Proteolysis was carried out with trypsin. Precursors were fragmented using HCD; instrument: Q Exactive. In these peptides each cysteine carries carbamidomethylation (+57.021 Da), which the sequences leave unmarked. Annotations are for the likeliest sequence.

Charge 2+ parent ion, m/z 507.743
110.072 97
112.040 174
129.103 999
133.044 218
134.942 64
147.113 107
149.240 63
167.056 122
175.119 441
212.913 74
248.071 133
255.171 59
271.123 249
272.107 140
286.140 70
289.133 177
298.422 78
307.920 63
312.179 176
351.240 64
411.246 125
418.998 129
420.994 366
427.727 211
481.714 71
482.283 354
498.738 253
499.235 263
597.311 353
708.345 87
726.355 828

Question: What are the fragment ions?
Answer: Imm-H at 110.072, a1 at 133.044, y1 at 175.119, b2-H2O at 271.123, b2-NH3 at 272.107, internal-DAV at 286.140, b2 at 289.133, y2 at 312.179, y3 at 411.246, y7²⁺ at 427.727, y4 at 482.283, p-H2O²⁺ at 498.738, p-NH3²⁺ at 499.235, y5 at 597.311, y6-H2O at 708.345, y6 at 726.355

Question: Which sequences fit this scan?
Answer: CKEDAVHR, 99%

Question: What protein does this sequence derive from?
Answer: Albumin 1 (alb1, P21848), residues 299 to 306 (not unique: other genes encoding it, 1).